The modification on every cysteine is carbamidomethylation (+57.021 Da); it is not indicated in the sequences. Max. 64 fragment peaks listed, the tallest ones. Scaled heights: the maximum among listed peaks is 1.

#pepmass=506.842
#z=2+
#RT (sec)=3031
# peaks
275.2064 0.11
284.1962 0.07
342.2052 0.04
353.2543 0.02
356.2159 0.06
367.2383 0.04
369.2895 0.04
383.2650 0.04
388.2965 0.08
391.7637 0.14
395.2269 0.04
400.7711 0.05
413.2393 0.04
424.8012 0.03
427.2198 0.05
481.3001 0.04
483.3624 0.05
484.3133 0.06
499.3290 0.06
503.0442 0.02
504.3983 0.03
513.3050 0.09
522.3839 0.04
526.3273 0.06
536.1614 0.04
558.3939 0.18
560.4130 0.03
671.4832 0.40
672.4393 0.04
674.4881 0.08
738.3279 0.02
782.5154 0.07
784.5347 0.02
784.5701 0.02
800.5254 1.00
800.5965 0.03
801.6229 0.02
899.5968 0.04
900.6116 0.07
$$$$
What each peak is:
ion	m/z
y7	800.5254
y6	671.4832
y5	558.3939
y7-H2O^2+	391.7637
y2	275.2064
y3	388.2965
y7-H2O	782.5154
internal LGL	284.1962
y7^2+	400.7711
internal ELGL	413.2393
y8	899.5968
b3	342.2052
Ranked matches: {"LVELGLIKK": "90%", "IVELGLLKK": "5%"}
Modifications: none; Calculated monoisotopic mass: 1011.6692 Da; Matched intensity: 66%; Bonds covered: 6 of 8; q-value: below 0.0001; Measured neutral mass: 1011.669 Da

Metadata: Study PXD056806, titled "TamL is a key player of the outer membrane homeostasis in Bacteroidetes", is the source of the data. Sample origin: Flavobacterium johnsoniae. Sample details: medium: CYE medium. The proteins were cleaved with trypsin. The peptides were measured on timsTOF Pro.